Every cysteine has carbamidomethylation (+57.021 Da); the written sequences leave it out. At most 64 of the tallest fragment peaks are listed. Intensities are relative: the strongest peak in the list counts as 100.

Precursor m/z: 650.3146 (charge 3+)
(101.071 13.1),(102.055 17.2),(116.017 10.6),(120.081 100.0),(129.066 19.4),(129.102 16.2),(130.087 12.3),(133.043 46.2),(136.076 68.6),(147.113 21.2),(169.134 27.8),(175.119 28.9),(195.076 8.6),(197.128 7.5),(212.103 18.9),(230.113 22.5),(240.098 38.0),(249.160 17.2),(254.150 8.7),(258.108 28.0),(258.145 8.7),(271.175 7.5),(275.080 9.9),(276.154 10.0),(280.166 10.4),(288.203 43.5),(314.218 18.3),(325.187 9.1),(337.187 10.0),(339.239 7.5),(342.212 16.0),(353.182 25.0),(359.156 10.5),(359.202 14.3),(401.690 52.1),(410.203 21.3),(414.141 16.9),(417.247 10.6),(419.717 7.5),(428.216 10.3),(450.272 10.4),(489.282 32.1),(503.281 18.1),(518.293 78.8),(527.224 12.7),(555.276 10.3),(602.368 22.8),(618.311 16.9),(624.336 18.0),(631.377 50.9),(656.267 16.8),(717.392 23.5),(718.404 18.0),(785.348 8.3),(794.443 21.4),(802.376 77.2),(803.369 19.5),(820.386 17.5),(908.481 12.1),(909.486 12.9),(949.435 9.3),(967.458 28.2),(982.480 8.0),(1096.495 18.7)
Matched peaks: 147.113 y_1, 276.154 y_2, 503.281 y_4, 618.311 y_5, 820.386 y_6, 967.458 y_7, 1096.495 y_8, 258.108 b_2, 428.216 b_4, 624.336 b_6, 982.480 b_9, 129.102 y_1-H2O, 130.087 y_1-NH3, 258.145 y_2-H2O, 802.376 y_6-H2O, 803.369 y_6-NH3, 401.690 y_6-H2O++, 949.435 y_7-H2O, 240.098 b_2-H2O, 353.182 b_3-H2O, 410.203 b_4-H2O, 102.055 a_1, 230.113 a_2, 169.134 PV-CO internal, 197.128 PV internal, 254.150 GPV internal, 359.156 TQE internal, 555.276 PVTQE internal, 101.071 immonium Q, 120.081 immonium F
Candidate sequences:
1. EQLGPVTQEFW(ox)DNLEK [90%]
Modified residues: oxidation on W11; Monoisotopic mass: 1947.9214 Da; Observed mass: 1947.922 Da; Stretches of unproven order: E1-Q2, L3-G4, P5-V6, T7-Q8, N13-L14

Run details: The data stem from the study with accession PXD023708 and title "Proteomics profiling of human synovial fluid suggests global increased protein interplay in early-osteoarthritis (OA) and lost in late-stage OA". In terms of species, the sample is from Homo sapiens. Conditions of this sample: material: synovial fluid; clinical group: knee osteoarthritis. Protein digestion was performed with trypsin. Note that the data were acquired on Q Exactive HF-X with HCD fragmentation.